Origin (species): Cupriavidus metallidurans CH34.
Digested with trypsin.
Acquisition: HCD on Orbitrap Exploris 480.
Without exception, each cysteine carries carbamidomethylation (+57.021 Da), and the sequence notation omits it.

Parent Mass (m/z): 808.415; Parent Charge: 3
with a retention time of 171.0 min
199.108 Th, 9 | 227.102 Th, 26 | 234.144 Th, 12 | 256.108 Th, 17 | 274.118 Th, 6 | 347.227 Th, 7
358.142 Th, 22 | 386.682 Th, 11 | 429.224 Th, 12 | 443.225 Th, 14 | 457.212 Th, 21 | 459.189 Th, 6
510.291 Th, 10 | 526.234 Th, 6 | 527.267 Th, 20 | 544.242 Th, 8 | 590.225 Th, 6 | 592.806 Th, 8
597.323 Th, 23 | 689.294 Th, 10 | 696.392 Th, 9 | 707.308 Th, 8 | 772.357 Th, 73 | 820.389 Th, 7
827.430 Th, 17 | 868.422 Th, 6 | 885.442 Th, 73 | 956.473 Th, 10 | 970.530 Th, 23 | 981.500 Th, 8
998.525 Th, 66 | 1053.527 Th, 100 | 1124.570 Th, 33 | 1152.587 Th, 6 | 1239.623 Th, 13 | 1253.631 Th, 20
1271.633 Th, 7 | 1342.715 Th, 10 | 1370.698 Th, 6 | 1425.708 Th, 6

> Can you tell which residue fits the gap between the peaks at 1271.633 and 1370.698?
The distance between the peaks is 99.065, which fits the residue mass of valine (V), 99.068.

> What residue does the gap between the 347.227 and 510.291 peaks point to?
The gap equals 163.064 and corresponds to tyrosine (Y), which has a residue mass of 163.063.

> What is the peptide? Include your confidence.
QRGDLSDLIWSVPEMVSYLSK
Confidence: 0.98

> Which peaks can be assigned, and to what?
234.144 (y2), 347.227 (y3), 510.291 (y4), 597.323 (y5), 696.392 (y6), 827.430 (y7), 956.473 (y8), 1053.527 (y9), 527.267 (y9^2), 1152.587 (y10), 1239.623 (y11), 1425.708 (y12), 457.212 (b4), 772.357 (b7), 386.682 (b7^2), 885.442 (b8), 443.225 (b8^2), 998.525 (b9), 592.806 (b10^2), 1271.633 (b11), 1370.698 (b12), 868.422 (b8-NH3), 981.500 (b9-NH3), 1253.631 (b11-H2O), 970.530 (a9), 1342.715 (a12), 199.108 (internal PE-CO), 227.102 (internal PE), 256.108 (internal WS-H2O), 274.118 (internal WS), 358.142 (internal PEM), 544.242 (internal PEMVS), 707.308 (internal PEMVSY)

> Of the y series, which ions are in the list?
y2, y3, y4, y5, y6, y7, y8, y9, y10, y11 and y12.